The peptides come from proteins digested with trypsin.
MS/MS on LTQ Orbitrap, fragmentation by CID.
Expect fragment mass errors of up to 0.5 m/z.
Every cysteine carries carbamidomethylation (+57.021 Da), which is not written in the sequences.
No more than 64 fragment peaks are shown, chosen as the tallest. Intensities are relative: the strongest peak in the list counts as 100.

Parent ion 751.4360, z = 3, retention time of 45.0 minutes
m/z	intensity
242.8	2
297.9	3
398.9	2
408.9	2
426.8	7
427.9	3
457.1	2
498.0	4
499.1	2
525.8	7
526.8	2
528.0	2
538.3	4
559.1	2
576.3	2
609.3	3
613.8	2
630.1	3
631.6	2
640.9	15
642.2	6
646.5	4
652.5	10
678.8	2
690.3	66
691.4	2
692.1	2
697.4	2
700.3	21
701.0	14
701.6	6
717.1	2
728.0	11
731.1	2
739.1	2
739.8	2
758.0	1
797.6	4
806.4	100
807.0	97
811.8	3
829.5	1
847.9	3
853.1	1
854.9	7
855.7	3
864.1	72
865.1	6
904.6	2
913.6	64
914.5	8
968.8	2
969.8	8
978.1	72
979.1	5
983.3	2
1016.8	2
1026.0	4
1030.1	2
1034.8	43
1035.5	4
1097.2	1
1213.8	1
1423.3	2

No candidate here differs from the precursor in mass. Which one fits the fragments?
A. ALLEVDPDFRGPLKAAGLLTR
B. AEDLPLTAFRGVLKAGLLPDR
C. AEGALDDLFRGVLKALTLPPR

A, that is, ALLEVDPDFRGPLKAAGLLTR.

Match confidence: almost certain
Explained peaks: b3 at 297.9 | b4-H2O at 408.9 | b4 at 426.8 | a5 at 498.0 | b5 at 525.8 | b5 iso1 at 526.8 | y17^3 at 609.3 | y6 at 630.1 | b6 at 640.9 | y18^3 at 652.5 | y13^2 at 700.3 | y7 at 701.0 | y20^3 at 728.0 | y15^2 at 806.4 | b15^2 at 811.8 | y16^2 at 864.1 | y17^2 at 913.6 | y18^2 at 978.1 | y19^2 at 1034.8 | b13 at 1423.3